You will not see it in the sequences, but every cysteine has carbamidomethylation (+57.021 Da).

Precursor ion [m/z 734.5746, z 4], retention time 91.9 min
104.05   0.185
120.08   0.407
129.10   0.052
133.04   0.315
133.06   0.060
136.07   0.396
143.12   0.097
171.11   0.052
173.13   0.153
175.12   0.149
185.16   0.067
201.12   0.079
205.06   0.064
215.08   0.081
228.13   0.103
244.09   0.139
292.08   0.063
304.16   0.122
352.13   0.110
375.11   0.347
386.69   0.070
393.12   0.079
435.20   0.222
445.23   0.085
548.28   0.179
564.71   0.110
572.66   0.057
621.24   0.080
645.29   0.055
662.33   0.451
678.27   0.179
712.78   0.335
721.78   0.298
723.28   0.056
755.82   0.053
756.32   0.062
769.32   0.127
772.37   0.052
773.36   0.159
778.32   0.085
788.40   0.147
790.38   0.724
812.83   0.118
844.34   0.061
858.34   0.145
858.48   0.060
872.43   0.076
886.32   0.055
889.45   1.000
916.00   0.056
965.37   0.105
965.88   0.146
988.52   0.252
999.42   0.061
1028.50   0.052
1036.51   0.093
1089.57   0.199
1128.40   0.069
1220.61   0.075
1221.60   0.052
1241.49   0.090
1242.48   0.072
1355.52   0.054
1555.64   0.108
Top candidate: M(+15.99)GFCTDREDINSLCMTVVQNLMER 99%
Elemental formula: C118H195N35O42S5
Calculated mass: 2934.2802 Da
Explained intensity: 79%
Protein: Hydroxymethylglutaryl-CoA synthase, cytoplasmic (HMGCS1, Q01581)
Residues: 56-79
Measured neutral mass: 2934.269 Da
Order taken from the database: M1-G2, C4-D9
Peak identities: y1 +R (175.12), y2 +E (304.16), y3 +M (435.20), y4 +L (548.28), y5 +N (662.33), y6 +Q (790.38), y7 +V (889.45), y7^2 (445.23), y8 +V (988.52), y9 +T (1089.57), y10 +M (1220.61), b2 +M(+15.99)G (205.06), b3 +F (352.13), b9 (1128.40), b9^2 (564.71), b10 +I (1241.49), b10^2 (621.24), b11 +N (1355.52), b11^2 (678.27), b12^2 +S (721.78), b13 +L (1555.64), b13^2 (778.32), b14^2 +C (858.34), y5-NH3 (645.29), y6-H2O (772.37), y6-NH3 (773.36), y6-H2O^2 (386.69), y7-NH3 (872.43), b12-H2O^2 (712.78), b13-H2O^2 (769.32), b16-H2O^2 (965.37), b16-NH3^2 (965.88), SL-CO internal (173.13), SL internal (201.12), IN internal (228.13), CM internal (292.08), CMT-H2O internal (375.11), CMT internal (393.12), M immonium (104.05), F immonium (120.08), C(cam) immonium (133.04)

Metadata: This sample is of Homo sapiens origin. Conditions of this sample: extract: whole proteome; method: triplex SILAC (light/medium/heavy), basic reversed-phase fractionation, Q Exactive; silac mix: light lenalidomide 1 uM, medium lenalidomide 10 uM, heavy DMSO; fraction: 21. The proteins had been digested by trypsin. The data were collected using HCD fragmentation.